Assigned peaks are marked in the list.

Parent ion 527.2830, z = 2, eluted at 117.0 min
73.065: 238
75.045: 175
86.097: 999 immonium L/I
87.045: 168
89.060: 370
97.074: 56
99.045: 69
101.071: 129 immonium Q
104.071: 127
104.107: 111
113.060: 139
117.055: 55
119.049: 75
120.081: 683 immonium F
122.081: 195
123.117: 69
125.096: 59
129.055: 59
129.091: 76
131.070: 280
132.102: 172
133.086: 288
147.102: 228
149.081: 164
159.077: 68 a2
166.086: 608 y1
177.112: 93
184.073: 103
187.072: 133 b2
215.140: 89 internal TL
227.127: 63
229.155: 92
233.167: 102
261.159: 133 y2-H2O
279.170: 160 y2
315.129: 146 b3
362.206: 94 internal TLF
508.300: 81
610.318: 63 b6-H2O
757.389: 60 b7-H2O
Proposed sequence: GEQVTLFLF 98%
Modified residues: none; Formula: C51H76N10O14; Calculated mass: 1052.5542 Da; Precursor error: -2.7 ppm; Protein: Protein ECT2 (ECT2, Q9H8V3); Species: Homo sapiens; Observed mass: 1052.551 Da; Order taken from the database: G1-E2, V4-F7

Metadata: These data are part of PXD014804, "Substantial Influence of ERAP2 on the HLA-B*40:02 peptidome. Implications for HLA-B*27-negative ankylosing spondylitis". The sample derives from Homo sapiens. Sample conditions: strain: HMy2.C1R transfected with HLA-B*40:02; material: B lymphoblastoid cells; extract: HLA class I-bound peptides (W6/32 immunoaffinity, acid elution). Protease treatment was omitted before the peptides were measured. Instrument and fragmentation method: Q Exactive, HCD.